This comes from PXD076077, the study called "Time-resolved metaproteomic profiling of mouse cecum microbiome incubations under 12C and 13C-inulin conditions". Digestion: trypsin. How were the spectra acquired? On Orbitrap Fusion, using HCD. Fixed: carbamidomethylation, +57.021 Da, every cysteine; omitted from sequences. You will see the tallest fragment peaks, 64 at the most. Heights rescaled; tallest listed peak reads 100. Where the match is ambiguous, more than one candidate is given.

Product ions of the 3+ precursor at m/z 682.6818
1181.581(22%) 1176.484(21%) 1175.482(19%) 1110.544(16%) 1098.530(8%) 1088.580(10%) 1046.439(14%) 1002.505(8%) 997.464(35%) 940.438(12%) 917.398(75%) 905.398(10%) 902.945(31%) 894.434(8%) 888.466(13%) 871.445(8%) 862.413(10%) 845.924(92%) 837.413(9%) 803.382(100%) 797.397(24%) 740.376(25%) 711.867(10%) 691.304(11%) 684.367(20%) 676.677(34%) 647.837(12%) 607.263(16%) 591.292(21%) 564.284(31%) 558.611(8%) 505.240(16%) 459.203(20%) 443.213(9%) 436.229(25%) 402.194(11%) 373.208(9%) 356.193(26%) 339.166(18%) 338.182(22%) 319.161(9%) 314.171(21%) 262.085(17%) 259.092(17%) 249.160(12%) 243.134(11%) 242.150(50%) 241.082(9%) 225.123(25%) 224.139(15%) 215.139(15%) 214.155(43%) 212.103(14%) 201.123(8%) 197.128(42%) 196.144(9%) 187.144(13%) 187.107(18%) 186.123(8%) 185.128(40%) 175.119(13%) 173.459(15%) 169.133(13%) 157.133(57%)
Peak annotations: {"y1 +R": 175.119, "y6": 607.263, "y8 +PV": 803.382, "y8++": 402.194, "y9 +H": 940.438, "y10 +G": 997.464, "y11 +L": 1110.544, "y12 +A": 1181.581, "y12++": 591.292, "y13++ +I": 647.837, "y15++ +GA": 711.867, "y16++ +G": 740.376, "y17++ +N": 797.397, "y18++ +P": 845.924, "y18+++": 564.284, "y19++ +N": 902.945, "b2 +QL": 242.150, "b3 +N": 356.193, "y18-NH3++": 837.413, "y19-NH3++": 894.434, "b2-H2O": 224.139, "b2-NH3": 225.123, "b3-H2O": 338.182, "b3-NH3": 339.166, "b12-H2O": 1088.580, "a2": 214.155, "parent-H2O+++": 676.677, "AI-CO internal": 157.133, "PV-CO internal": 169.133, "AI internal": 185.128, "PV internal": 197.128, "NP internal": 212.103}
Possible identities:
* QLNPNGGAIALGHPVGASGCR (0.99)
Error: +0.5 ppm
Intensity explained: 65%
Bonds covered: 13 of 20
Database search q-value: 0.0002